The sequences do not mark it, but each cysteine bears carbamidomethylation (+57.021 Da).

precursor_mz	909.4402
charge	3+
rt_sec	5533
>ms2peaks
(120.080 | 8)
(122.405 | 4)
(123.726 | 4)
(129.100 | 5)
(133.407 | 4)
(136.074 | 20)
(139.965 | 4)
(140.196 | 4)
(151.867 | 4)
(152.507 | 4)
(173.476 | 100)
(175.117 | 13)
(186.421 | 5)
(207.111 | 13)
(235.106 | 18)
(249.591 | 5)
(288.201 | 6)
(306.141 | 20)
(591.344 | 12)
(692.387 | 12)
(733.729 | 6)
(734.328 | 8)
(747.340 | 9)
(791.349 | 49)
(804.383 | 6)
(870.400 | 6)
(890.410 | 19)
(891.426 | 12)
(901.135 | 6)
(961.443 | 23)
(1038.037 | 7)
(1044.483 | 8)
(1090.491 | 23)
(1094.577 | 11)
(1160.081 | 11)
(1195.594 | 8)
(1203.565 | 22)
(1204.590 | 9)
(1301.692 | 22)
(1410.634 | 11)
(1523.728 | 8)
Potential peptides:
  LPSPPVTPGMECSGIIEAVGEDVTDR 0.90
Mods: only the fixed ones | Chemical formula: C115H188N30O42S2 | Explained intensity: 36% | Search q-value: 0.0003 | Source protein: Enoyl reductase (ER) domain-containing protein (H4Q32_010288, A0ABQ8MUC1) | Residues: 126-151 | Taxon: Labeo rohita | Precursor neutral mass: 2725.299 Da
Marked peaks: y7 = 791.349 | y9 = 961.443 | y10 = 1090.491 | y11 = 1203.565 | y8 = 890.410 | y1 = 175.117 | b6 = 591.344 | b7 = 692.387 | b14 = 1410.634 | y6 = 734.328 | b15 = 1523.728

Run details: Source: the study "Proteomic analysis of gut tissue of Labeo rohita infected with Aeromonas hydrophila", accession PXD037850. Origin (species): Labeo rohita. The sample: material: intestine tissue; treatment: vehicle (PBS injection); time: 48 hours post infection. The protease here was trypsin. Instrument: Orbitrap Fusion (fragmentation by HCD).